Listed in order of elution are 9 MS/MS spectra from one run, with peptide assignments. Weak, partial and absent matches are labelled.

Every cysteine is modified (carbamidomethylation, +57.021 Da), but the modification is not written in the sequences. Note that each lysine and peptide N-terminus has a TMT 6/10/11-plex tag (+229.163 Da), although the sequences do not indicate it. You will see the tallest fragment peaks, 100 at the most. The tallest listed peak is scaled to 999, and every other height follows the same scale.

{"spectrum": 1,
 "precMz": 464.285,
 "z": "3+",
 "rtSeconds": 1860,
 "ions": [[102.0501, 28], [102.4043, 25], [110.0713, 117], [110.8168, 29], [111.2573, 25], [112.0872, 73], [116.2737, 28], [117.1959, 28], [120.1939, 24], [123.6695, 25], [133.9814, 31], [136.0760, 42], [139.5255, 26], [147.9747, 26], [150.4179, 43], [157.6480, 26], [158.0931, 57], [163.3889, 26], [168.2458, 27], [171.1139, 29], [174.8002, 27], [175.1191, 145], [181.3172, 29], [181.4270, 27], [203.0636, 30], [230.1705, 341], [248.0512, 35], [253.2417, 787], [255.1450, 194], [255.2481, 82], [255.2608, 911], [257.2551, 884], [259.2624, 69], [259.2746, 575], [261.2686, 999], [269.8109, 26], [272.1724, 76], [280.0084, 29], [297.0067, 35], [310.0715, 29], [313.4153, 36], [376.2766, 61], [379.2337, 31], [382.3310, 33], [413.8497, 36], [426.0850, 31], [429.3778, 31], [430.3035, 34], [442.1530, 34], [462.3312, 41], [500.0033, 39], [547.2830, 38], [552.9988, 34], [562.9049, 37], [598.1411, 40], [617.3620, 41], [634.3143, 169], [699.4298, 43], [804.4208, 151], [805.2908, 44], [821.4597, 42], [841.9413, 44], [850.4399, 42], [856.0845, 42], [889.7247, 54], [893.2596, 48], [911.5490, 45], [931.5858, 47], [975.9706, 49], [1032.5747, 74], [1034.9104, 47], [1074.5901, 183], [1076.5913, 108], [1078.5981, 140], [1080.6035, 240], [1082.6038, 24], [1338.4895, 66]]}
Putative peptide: KAVSSSTPR [high]
Annotated peaks:
112.0872 → imm R-NH3
158.0931 → y1-NH3
175.1191 → y1
230.1705 → whole tag
255.1450 → y2-NH3
272.1724 → y2
547.2830 → y5
634.3143 → y6
804.4208 → y8

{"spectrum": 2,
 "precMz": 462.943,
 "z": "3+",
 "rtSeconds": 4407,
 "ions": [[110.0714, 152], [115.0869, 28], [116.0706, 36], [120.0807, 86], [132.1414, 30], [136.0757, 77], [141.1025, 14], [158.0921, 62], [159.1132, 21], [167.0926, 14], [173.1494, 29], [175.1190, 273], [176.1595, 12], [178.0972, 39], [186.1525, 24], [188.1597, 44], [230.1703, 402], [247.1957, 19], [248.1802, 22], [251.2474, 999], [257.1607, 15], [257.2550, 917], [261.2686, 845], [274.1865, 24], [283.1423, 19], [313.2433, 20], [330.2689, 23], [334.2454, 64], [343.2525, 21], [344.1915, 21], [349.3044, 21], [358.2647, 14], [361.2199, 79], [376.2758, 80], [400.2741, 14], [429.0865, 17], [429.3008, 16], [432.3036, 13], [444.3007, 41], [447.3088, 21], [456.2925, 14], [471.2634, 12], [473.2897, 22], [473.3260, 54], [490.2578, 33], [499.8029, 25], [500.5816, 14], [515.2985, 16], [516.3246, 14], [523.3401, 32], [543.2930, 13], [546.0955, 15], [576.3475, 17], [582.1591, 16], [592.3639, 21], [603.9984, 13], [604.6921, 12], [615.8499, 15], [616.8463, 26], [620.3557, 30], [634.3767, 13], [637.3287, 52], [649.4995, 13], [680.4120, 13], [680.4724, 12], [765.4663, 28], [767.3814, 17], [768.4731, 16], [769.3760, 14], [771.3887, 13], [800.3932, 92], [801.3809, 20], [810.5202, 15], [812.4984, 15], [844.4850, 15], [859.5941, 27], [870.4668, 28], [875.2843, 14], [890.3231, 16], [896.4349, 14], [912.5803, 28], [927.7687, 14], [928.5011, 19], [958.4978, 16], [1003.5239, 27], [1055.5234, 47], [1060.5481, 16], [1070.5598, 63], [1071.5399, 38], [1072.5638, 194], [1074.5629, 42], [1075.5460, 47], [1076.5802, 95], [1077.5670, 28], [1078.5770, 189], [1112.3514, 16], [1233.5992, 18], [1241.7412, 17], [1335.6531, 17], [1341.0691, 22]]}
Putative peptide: KYFESVR [high]
Annotated peaks:
120.0807 → imm F
136.0757 → imm Y
158.0921 → y1-NH3
175.1190 → y1
230.1703 → whole tag
257.1607 → y2-NH3
274.1865 → y2
344.1915 → y3-NH3
361.2199 → y3
490.2578 → y4
637.3287 → y5
800.3932 → y6

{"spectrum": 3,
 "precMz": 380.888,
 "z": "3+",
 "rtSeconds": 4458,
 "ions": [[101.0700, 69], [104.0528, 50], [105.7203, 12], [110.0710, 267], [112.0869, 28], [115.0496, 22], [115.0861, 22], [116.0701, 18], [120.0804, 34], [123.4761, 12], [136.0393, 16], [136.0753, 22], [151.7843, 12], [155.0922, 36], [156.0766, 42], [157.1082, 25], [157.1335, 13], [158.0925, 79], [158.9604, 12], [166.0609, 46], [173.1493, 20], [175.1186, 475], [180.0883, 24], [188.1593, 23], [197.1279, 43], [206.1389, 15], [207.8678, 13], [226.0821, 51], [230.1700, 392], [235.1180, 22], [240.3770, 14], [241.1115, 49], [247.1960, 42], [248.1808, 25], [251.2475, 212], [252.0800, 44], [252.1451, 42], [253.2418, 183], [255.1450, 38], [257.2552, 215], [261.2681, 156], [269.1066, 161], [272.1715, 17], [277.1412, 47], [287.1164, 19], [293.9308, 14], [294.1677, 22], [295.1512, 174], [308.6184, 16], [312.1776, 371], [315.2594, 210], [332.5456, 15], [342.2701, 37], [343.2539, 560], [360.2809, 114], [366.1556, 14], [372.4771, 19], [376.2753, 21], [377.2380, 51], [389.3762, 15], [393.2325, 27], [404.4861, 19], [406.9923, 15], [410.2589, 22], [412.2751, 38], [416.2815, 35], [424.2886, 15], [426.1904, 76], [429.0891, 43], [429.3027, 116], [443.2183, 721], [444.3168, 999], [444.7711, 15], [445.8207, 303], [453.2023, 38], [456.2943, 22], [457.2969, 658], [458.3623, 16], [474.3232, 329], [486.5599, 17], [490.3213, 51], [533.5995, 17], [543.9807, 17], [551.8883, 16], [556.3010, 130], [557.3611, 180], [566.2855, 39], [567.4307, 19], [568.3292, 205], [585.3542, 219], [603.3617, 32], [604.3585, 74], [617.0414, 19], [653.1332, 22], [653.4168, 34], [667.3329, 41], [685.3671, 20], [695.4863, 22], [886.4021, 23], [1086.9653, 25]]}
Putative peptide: LNQLMHR [high]
Annotated peaks:
101.0700 → imm Q
104.0528 → imm M
110.0710 → imm H
112.0869 → imm R-NH3
157.1082 → y1-H2O
158.0925 → y1-NH3
175.1186 → y1
230.1700 → whole tag
241.1115 → internal MH-CO
269.1066 → internal MH
294.1677 → y2-H2O
295.1512 → y2-NH3
312.1776 → y2
315.2594 → a1
343.2539 → b1
426.1904 → y3-NH3
429.3027 → a2
443.2183 → y3
457.2969 → b2
556.3010 → y4
557.3611 → a3
568.3292 → b3-NH3
585.3542 → b3
667.3329 → y5-NH3

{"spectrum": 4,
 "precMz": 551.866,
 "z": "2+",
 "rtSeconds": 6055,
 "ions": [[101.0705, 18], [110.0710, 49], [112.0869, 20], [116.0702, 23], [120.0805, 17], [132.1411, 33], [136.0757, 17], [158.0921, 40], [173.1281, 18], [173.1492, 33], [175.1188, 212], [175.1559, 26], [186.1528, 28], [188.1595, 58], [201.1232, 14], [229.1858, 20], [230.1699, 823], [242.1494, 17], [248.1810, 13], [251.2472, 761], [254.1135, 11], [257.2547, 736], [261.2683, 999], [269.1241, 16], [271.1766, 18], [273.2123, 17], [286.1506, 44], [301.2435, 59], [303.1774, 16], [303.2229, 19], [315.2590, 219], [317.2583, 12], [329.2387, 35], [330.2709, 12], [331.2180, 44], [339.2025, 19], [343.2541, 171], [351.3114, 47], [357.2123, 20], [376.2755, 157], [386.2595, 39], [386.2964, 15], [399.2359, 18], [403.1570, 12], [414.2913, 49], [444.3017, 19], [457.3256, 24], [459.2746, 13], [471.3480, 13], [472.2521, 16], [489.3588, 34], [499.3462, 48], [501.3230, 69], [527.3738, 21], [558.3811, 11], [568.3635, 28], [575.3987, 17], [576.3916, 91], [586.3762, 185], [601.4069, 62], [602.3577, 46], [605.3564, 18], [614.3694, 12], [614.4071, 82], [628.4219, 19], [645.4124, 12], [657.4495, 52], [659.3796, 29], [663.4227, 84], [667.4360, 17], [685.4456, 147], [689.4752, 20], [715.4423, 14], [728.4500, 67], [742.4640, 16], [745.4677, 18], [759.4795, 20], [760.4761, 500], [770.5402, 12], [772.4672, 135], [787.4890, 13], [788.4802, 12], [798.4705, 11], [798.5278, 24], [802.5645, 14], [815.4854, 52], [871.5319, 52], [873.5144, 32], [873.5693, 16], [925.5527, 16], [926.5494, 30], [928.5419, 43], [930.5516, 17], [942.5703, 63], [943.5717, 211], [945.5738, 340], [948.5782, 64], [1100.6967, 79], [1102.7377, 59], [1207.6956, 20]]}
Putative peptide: none found

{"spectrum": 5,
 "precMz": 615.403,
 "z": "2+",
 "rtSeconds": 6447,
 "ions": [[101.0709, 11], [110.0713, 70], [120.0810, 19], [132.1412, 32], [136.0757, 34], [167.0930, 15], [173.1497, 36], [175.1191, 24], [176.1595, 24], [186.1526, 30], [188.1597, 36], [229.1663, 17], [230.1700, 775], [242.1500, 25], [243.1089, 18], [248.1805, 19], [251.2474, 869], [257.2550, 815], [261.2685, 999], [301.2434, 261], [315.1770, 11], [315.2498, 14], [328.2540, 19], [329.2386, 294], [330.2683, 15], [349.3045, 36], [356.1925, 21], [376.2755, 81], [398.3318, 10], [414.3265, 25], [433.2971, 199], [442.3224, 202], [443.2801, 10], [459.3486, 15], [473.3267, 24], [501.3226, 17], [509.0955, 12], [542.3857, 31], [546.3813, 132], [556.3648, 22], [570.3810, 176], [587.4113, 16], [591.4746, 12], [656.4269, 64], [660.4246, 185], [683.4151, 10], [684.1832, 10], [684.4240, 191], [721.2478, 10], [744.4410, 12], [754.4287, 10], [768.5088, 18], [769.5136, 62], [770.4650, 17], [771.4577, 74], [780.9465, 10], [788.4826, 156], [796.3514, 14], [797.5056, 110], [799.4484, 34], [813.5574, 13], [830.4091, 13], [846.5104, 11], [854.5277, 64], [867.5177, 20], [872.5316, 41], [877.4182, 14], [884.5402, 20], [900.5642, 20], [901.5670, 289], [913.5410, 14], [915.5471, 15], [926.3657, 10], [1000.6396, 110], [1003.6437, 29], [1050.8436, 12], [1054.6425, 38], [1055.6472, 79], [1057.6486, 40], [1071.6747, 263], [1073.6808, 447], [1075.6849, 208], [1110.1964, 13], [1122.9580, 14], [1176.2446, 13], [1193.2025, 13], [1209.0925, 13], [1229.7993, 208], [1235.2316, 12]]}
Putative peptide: VLQNIGK [low]; alternatively LVQNIGK [very low]
The order of two neighbouring residues is in doubt.
Annotated peaks (top candidate):
101.0709 → imm Q
230.1700 → whole tag
301.2434 → a1
329.2386 → b1
356.1925 → internal LQN
376.2755 → y1
414.3265 → a2
433.2971 → y2
442.3224 → b2
542.3857 → a3
546.3813 → y3
570.3810 → b3
656.4269 → a4
660.4246 → y4
684.4240 → b4
769.5136 → a5
771.4577 → y5-NH3
788.4826 → y5
797.5056 → b5
854.5277 → b6
884.5402 → y6-NH3
901.5670 → y6
1229.7993 → precursor

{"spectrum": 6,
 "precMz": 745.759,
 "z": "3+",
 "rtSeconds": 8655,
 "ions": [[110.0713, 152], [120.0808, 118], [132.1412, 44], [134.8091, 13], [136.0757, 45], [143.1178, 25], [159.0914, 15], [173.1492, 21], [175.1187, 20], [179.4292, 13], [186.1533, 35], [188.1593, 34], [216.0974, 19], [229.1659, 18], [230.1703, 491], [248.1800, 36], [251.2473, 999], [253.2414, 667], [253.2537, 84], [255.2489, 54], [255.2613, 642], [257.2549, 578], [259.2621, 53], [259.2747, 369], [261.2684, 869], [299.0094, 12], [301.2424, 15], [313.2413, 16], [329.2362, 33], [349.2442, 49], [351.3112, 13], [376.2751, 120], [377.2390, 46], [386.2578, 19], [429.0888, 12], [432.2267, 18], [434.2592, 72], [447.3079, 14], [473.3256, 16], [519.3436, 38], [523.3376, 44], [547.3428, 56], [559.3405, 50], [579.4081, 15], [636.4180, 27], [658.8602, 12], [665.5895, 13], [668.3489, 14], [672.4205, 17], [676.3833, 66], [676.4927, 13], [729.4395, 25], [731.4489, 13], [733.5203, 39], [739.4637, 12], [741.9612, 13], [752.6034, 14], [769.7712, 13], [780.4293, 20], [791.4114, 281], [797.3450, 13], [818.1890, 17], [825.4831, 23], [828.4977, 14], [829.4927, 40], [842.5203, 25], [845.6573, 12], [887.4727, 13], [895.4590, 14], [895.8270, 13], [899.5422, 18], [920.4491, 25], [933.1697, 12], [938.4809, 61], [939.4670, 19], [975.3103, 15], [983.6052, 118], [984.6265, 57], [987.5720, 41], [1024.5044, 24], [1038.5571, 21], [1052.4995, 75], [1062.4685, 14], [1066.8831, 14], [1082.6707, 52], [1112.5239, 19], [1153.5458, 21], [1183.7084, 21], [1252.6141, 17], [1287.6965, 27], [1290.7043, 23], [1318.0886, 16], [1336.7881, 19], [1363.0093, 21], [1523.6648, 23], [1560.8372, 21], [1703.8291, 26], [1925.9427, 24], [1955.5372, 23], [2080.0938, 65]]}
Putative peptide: FGIEDFNTVSYKK [high]
Annotated peaks:
120.0808 → imm F
136.0757 → imm Y
230.1703 → whole tag
349.2442 → a1
376.2751 → y1
377.2390 → b1
434.2592 → b2
519.3436 → a3
547.3428 → b3
676.3833 → b4
791.4114 → b5
938.4809 → b6

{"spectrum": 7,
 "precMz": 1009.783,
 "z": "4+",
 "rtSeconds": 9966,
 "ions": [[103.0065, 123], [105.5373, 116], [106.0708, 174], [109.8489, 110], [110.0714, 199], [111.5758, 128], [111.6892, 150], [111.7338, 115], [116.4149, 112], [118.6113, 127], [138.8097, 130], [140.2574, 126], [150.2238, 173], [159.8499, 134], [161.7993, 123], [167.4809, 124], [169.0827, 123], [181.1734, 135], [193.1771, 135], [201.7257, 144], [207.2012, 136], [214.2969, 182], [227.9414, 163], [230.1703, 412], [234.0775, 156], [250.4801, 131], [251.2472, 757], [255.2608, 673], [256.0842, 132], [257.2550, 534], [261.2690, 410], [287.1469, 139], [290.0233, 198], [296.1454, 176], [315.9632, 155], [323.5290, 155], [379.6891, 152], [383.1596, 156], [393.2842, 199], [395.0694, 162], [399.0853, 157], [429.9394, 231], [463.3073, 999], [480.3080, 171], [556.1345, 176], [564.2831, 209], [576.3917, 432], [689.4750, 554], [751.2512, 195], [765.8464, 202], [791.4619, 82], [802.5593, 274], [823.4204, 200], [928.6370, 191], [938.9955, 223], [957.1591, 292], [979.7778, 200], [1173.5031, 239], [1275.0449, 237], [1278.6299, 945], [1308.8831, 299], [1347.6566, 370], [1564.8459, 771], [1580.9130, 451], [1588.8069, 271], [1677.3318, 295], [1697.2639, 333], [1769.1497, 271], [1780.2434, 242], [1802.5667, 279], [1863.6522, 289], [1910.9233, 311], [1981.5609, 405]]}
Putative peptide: none found

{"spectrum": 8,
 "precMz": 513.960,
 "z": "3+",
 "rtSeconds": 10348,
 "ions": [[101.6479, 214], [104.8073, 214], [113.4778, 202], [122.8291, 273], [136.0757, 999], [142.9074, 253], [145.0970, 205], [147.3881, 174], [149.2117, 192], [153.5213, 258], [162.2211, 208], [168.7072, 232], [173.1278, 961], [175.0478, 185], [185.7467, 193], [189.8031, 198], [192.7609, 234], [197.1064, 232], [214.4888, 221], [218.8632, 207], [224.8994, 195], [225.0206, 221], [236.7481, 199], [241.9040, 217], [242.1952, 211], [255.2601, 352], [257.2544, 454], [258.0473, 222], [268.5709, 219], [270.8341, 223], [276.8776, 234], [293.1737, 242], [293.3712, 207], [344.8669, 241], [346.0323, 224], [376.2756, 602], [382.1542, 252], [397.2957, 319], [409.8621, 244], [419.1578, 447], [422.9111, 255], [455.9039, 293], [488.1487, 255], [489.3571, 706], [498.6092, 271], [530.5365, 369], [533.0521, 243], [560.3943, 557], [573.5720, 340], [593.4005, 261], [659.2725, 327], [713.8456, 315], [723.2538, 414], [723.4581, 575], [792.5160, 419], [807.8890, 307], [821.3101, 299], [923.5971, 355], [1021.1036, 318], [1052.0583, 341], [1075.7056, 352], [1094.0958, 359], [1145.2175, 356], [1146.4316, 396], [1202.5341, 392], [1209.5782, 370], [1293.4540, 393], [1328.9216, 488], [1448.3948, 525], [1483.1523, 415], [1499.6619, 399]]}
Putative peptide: unassigned

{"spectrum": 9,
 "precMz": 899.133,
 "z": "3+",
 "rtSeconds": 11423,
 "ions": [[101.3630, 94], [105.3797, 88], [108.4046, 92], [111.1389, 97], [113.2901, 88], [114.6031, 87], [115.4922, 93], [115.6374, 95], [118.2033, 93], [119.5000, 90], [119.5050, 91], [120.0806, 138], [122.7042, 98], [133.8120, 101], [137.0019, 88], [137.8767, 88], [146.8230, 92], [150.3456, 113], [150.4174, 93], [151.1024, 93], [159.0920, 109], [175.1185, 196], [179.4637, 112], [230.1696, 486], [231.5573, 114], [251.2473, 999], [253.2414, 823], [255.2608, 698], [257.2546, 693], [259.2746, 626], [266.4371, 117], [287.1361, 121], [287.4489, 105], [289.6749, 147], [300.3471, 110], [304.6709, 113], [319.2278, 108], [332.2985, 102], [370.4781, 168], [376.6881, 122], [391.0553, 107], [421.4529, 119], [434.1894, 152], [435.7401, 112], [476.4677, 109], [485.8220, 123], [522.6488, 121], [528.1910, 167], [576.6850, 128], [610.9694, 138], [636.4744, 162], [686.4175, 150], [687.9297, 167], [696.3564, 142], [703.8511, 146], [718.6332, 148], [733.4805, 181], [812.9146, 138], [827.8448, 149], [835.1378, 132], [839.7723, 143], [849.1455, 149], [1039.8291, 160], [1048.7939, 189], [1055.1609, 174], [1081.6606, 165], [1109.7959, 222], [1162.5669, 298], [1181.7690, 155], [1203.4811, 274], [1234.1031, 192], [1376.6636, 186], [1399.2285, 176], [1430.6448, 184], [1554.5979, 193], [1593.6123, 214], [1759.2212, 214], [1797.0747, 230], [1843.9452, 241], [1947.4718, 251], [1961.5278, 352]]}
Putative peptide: unknown

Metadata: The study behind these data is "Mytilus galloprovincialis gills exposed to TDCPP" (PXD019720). Sample source (organism): Mytilus galloprovincialis. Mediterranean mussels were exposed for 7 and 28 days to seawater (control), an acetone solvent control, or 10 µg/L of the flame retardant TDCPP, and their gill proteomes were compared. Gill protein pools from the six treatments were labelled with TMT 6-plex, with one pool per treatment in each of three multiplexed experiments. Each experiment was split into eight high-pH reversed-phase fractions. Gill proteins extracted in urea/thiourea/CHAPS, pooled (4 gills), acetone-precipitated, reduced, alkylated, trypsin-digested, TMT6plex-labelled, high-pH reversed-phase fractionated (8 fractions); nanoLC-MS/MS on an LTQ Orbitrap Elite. Recorded for this sample: run type: fraction series; material: gills; mixed conditions: control, solvent control (acetone) and TDCPP 10 µg/L at 7 and 28 days; extract: high pH reversed-phase peptide fraction; fraction: fraction 7. Digestion: trypsin. Instrument for these spectra: LTQ Orbitrap Elite.